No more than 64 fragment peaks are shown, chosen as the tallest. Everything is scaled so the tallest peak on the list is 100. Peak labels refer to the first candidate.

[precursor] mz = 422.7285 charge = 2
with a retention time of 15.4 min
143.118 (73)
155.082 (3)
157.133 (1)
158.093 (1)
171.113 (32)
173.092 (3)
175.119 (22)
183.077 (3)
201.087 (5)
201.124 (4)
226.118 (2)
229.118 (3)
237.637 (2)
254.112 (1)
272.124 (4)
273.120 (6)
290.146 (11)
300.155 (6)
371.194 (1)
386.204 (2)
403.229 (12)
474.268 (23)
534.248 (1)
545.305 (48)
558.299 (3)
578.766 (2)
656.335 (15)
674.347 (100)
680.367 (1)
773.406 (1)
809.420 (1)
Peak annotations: 175.119 = y1 +R, 290.146 = y2 +D, 403.229 = y3 +L, 474.268 = y4 +A, 237.637 = y4++, 545.305 = y5 +A, 674.347 = y6 +E, 171.113 = b2 +AV, 300.155 = b3 +E, 371.194 = b4 +A, 158.093 = y1-NH3, 273.120 = y2-NH3, 386.204 = y3-NH3, 656.335 = y6-H2O, 143.118 = a2, 173.092 = internal EA-CO, 183.077 = internal EA-H2O, 201.087 = internal EA, 201.124 = internal VE-CO, 229.118 = internal VE, 254.112 = internal EAA-H2O, 272.124 = internal EAA
Ranking:
- AVEAALDR (prob. 0.99)
PTMs: none | Formula: C35H61N11O13 | Calculated mass: 843.4450 Da | Precursor error: -3.1 ppm | Explained intensity: 96% | Taxon: Homo sapiens | Observed mass: 843.442 Da

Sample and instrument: The sample derives from Homo sapiens. Fragmentation by HCD.